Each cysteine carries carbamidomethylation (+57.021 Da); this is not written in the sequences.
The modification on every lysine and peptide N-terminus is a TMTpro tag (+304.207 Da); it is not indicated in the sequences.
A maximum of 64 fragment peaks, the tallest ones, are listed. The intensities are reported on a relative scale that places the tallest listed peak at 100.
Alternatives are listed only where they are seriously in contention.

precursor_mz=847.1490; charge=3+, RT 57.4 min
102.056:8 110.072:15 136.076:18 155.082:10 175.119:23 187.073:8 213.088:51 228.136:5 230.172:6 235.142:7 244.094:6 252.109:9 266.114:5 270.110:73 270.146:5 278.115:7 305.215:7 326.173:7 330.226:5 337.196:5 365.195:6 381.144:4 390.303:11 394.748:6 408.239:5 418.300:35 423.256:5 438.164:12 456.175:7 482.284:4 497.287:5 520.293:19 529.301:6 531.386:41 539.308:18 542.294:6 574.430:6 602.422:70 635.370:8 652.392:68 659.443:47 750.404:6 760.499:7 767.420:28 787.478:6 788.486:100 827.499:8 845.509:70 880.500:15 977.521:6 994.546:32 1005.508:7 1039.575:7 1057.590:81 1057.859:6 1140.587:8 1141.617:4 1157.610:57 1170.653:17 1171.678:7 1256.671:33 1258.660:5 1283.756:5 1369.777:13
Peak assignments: imm. E at 102.056 | imm. H at 110.072 | imm. Y at 136.076 | internal-GP at 155.082 | y1 at 175.119 | internal-GE at 187.073 | internal-PD at 213.088 | internal-NL at 228.136 | internal-GEG at 244.094 | internal-GGH at 252.109 | internal-GPD at 270.110 | internal-YN at 278.115 | cleaved tag at 305.215 | internal-PDL at 326.173 | internal-LGGH at 365.195 | a1 at 390.303 | y3-NH3 at 408.239 | b1 at 418.300 | y4 at 482.284 | b2 at 531.386 | y5 at 539.308 | a3 at 574.430 | b3 at 602.422 | y6-NH3 at 635.370 | y6 at 652.392 | b4 at 659.443 | y7 at 767.420 | b5 at 788.486 | b6-H2O at 827.499 | b6 at 845.509 | y8 at 880.500 | y9-NH3 at 977.521 | y9 at 994.546 | b8-H2O at 1039.575 | b8 at 1057.590 | y10-NH3 at 1140.587 | y10 at 1157.610 | y11 at 1256.671 | b10 at 1283.756 | y12 at 1369.777
Call: LLAGEGPDLLVYNLDLGGHLR
Match confidence: 99%
Chemical formula: C109[13C]7H188N28[15N]2O33
Theoretical neutral mass: 2538.4131 Da
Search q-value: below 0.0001
Source protein: tRNA (34-2'-O)-methyltransferase regulator WDR6 (Wdr6, Q99ME2)
Residues: 31-51
Neutral mass: 2538.425 Da
Order taken from the database: P7-D8, G18-L20

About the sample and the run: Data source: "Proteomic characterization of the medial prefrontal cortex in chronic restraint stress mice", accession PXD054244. Derived from Mus musculus. Conditions of this sample: material: medial prefrontal cortex. Protein cleavage by trypsin. Spectra from Orbitrap Fusion Lumos.